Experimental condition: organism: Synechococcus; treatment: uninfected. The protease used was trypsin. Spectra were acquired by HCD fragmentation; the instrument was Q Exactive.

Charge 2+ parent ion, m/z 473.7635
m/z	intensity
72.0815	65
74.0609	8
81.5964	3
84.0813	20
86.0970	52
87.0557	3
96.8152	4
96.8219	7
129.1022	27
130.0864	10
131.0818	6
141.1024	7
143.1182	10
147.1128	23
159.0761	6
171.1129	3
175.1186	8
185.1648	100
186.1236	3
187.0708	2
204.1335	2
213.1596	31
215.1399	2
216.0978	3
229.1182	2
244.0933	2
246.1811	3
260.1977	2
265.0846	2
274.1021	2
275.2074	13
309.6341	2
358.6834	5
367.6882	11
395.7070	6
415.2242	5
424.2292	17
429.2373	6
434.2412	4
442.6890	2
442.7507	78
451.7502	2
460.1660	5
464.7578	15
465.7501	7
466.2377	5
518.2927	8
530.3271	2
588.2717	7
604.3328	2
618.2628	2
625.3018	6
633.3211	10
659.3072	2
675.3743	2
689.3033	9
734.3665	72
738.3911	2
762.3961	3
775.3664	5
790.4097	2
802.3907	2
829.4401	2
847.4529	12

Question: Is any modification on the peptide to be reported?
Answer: No, none.

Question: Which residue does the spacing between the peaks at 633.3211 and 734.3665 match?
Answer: The gap is 101.0454, which matches threonine (T), residue mass 101.0477.

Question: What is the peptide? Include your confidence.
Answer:
* VLTDNEKK (very strong, 99%)

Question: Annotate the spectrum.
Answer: 185.1648 a2; 734.3665 y6; 72.0815 immonium V; 86.0970 immonium L/I; 213.1596 b2; 129.1022 y1-H2O; 147.1128 y1; 84.0813 immonium K-NH3; 424.2292 y7++; 464.7578 prec-H2O++; 275.2074 y2; 847.4529 y7; 367.6882 y6++; 633.3211 y5; 130.0864 y1-NH3; 518.2927 y4; 74.0609 immonium T; 429.2373 b4; 415.2242 y7-H2O++; 358.6834 y6-H2O++; 460.1660 internal TDNE; 216.0978 internal NE-CO; 87.0557 immonium N; 215.1399 internal LT; 244.0933 internal NE; 829.4401 y7-H2O

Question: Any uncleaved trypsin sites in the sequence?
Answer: 1; cleavage was missed after K7.

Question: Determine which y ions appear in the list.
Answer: y1, y2, y4, y5, y6 and y7.

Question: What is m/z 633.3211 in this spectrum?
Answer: m/z 633.3211 represents y5, namely the last 5 residues (DNEKK), charge 1+.